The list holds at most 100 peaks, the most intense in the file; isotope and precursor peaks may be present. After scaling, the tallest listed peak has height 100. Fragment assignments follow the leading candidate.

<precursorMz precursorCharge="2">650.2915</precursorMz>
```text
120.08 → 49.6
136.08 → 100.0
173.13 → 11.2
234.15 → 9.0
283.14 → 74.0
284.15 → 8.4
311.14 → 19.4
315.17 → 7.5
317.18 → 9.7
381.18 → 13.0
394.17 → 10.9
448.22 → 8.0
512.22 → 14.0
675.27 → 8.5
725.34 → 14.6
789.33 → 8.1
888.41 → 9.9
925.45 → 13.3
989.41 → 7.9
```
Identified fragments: 234.15: y2+; 381.18: y3+; 512.22: y4+; 789.33: y6+; 311.14: b2+; 317.18: y3-CH4SO+; 448.22: y4-CH4SO+; 725.34: y6-CH4SO+; 925.45: y8-CH4SO+; 283.14: a2+; 315.17: TVN internal; 120.08: immonium F; 136.08: immonium Y; 284.15: a2+ 13C
Possible identities:
1. YFTVNYMM(+15.99)SK [90%]
2. YFTVNYM(+15.99)MSK [10%]
Localization is not certain.
Mods: oxidation on M8
Calculated monoisotopic mass: 1298.5675 Da
Precursor mass error: +0.7 ppm
Backbone bonds with an ion: 5 of 9
Source protein: Tyrosine--tRNA ligase (tyrS, Q04I74)
Position in protein: 142-151
Residues the ladder does not order: Y1-F2, T3-V4, N5-Y6, S9-K10

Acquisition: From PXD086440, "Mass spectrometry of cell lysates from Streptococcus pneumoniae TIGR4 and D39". Species in the dataset: Streptococcus pneumoniae TIGR4 and Streptococcus pneumoniae D39. The sample: strain: D39; genotype: wild type; material: cell lysate; extract: size-exclusion fractions 4-5, >10 kDa, SDS-PAGE band. Protease: trypsin. For these measurements the instrument was Q Exactive HF.